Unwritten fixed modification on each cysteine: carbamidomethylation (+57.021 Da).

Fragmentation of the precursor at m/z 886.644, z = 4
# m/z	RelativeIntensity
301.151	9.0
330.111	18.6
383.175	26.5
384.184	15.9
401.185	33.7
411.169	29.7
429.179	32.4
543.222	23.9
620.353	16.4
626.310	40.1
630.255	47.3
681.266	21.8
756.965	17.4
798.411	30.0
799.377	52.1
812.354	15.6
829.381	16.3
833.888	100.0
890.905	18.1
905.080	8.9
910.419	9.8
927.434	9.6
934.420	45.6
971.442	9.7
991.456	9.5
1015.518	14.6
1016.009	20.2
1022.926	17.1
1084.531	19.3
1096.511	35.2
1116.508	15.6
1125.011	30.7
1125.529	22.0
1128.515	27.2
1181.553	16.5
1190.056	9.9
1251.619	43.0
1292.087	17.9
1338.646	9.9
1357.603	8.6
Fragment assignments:
  799.377 y7
  927.434 y8 +Q
  1251.619 y11 +PQV
  626.310 y11²⁺
  1338.646 y12 +S
  833.888 y15²⁺ +PCA
  890.905 y16²⁺ +N
  934.420 y17²⁺ +S
  1096.511 y20²⁺ +PNL
  1125.011 y21²⁺ +G
  910.419 y8-NH3
  1116.508 y21-NH3²⁺
  330.111 b3-NH3
  429.179 b4-NH3
  543.222 b5-NH3
  630.255 b6-NH3
  829.381 b8-H2O
  301.151 int(SVN)
Top hit: QMSVNSSIMGMQGPNLSNPCASPQVQPMHSEAK at M+1
Assignment confidence: tentative, 50%
Alternatives: QMSVNSSIMGMQ[+0.9840]GPNLSNPCASPQVQPMHSEAK (speculative, 30%); Q[+0.9840]MSVNSSIMGMQGPNLSNPCASPQVQPMHSEAK (speculative, 5%)
Protein match: Cyclic AMP-responsive element-binding protein 5 (CREB5, Q02930); Residues: 201-233; Taxon: Homo sapiens; Observed mass: 3542.547 Da (M+1 peak)

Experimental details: Material from Homo sapiens was analysed. Conditions of this sample: strain: U2OS; treatment: hydroxyurea; time: 24 h; extract: His10-SUMO-2 conjugate purification (denaturing). Protease used: trypsin. Tandem mass spectra were obtained by HCD.